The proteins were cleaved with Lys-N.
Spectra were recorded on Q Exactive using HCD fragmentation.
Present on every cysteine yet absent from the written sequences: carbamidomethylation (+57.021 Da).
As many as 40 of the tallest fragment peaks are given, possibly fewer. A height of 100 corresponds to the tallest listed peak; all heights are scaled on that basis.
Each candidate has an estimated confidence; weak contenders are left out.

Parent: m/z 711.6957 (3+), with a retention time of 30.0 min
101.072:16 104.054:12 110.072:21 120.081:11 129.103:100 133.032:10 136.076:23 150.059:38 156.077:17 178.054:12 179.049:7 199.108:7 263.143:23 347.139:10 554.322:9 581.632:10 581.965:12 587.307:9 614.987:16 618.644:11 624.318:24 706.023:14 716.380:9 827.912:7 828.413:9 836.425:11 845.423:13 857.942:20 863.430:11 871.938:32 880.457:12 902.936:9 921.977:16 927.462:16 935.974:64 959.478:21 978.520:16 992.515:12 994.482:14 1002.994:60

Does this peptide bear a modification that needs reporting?
No reportable modification.

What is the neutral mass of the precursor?
The neutral mass is 2132.065 Da, from (m/z − 1.00728) × 3.

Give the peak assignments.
[(935.974, "b(16)^2"), (1002.994, "y(17)^2"), (150.059, "y(1)"), (871.938, "b(15)^2"), (263.143, "y(2)"), (959.478, "b(8)"), (927.462, "b(16)-NH3^2"), (101.072, "imm. Q"), (994.482, "y(17)-NH3^2"), (706.023, "precursor-NH3^3"), (845.423, "y(14)^2"), (992.515, "b(17)^2"), (104.054, "imm. M"), (836.425, "b(14)^2"), (863.430, "b(15)-NH3^2"), (828.413, "b(14)-NH3^2 iso1"), (902.936, "y(15)^2"), (716.380, "y(12)^2"), (199.108, "b(2)-NH3"), (827.912, "b(14)-NH3^2")]

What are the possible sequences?
KSLDEETRSRNNLQAQLM (confidence 0.99)

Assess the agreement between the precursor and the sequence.
The mass error is +0.4 ppm, as the calculated m/z is 711.6954.

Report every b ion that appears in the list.
b8, b14, b15, b16 and b17.

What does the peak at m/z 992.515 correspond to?
m/z 992.515 is assigned as b(17)^2, that is, the first 17 residues (KSLDEETRSRNNLQAQL), charge 2+.

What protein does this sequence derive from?
Uncharacterized protein (BOX15_Mlig010720g2, A0A267EM05), residues 260 to 277 (shared; other genes: 3).